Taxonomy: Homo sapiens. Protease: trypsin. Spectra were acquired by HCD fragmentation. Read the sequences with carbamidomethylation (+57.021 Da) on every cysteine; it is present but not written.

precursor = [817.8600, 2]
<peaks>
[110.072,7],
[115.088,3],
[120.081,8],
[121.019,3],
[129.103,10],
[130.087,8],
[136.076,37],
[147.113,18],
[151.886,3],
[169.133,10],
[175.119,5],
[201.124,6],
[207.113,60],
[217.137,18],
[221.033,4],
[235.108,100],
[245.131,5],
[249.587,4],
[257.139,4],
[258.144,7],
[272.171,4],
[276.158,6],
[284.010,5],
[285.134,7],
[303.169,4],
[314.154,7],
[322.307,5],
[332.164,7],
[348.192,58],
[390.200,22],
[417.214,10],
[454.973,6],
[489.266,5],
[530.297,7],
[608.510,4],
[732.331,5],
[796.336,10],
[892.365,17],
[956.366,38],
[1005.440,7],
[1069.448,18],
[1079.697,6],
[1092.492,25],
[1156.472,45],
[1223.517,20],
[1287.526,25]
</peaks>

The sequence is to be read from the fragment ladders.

The precursor at m/z 817.8600 with charge 2+ has a neutral mass of 1633.705 Da.

Start at 19.018 (water plus a proton) and follow the y series from the C-terminus:
y1 147.113: +128.095 = K
y2 276.158: +129.045 = E
y3 390.200: +114.042 = N
y4 489.266: +99.066 = V
y6 796.336: +307.070 = tentatively C(+57.02) + M(+15.99), order unknown
y7 956.366: +160.030 = C(+57.02)
y8 1069.448: +113.082 = L/I
y9 1156.472: +87.024 = S
y10 1287.526: +131.054 = M
Last y ion to whole peptide (MH+): 347.19 = a gap, not read here

Start at 1.007 (a proton) and follow the b series from the N-terminus:
b2 235.108: +234.101 = tentatively A + Y, or F + S, or H + P, order unknown
b3 348.192: +113.084 = L/I

Reading, N- to C-terminus: [234.101]LMSLC[307.070]VNEK (unresolved stretches are given as masses). Read L as L or I.

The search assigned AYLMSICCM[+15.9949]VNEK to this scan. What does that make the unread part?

234.101 Da is AY, whose residues add up to 234.100.
307.070 Da is C[+57.0215]M[+15.9949], whose residues add up to 307.066.
The peptide's calculated mass is 1633.697 Da.

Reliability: 99%
Peak identities: 147.113 [y1], 276.158 [y2], 390.200 [y3], 489.266 [y4], 796.336 [y6], 956.366 [y7], 1069.448 [y8], 1156.472 [y9], 1287.526 [y10], 235.108 [b2], 348.192 [b3], 129.103 [y1-H2O], 130.087 [y1-NH3], 258.144 [y2-H2O], 892.365 [y7-CH4SO], 1223.517 [y10-CH4SO], 207.113 [a2], 201.124 [int SI], 217.137 [int LM-CO], 245.131 [int LM], 314.154 [int LMS-H2O], 332.164 [int LMS], 136.076 [immonium Y]